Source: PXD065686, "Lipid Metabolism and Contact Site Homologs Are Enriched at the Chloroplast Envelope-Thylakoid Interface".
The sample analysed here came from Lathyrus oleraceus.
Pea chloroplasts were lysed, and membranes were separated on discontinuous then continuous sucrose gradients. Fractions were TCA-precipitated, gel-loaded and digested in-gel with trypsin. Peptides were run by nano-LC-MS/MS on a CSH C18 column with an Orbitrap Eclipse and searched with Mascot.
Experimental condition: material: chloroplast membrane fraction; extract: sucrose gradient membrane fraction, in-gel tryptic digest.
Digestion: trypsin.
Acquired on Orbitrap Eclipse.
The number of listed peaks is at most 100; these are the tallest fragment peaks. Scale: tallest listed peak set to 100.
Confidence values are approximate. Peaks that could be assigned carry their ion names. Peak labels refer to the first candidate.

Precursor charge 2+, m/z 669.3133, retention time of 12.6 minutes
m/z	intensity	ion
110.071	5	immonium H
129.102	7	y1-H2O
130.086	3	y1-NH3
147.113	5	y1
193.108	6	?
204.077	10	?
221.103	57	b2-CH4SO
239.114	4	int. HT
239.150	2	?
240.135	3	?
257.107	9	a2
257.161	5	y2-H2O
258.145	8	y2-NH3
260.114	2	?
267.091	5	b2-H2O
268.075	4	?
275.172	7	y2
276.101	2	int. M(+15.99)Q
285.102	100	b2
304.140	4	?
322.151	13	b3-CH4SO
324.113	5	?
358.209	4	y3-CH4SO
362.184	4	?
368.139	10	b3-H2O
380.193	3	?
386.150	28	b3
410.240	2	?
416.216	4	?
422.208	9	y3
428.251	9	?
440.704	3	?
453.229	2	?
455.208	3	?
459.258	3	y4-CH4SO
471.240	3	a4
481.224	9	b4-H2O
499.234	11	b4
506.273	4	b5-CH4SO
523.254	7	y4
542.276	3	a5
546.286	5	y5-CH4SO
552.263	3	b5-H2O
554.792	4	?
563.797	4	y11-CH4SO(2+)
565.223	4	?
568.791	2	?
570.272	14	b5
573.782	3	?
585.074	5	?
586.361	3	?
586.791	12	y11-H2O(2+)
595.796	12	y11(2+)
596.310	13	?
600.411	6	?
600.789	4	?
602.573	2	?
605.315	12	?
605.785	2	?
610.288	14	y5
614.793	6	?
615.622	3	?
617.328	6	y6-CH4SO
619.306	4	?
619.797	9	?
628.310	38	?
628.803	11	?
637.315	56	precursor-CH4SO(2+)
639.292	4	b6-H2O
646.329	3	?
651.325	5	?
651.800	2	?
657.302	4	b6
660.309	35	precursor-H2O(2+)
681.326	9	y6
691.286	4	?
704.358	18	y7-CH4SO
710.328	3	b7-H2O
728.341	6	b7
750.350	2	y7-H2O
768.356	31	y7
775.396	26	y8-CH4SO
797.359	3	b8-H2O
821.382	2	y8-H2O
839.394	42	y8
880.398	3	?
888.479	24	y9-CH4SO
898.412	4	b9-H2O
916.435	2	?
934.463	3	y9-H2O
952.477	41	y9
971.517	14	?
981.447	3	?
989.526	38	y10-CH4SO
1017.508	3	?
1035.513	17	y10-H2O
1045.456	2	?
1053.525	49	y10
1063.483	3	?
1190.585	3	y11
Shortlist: {"M(+15.99)HTLASASTM(+15.99)QK": "99%"}
PTMs: oxidation on M1 and oxidation on M10 | Error: +0.4 ppm | Intensity explained: 77% | Bonds covered: 11 of 11 | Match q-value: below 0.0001 | From protein: Large ribosomal subunit protein uL18c (KIW84_010377, A0A9D5BBD9) | Residues: 90-101 | Taxon: Pisum sativum | Stretches of unproven order: none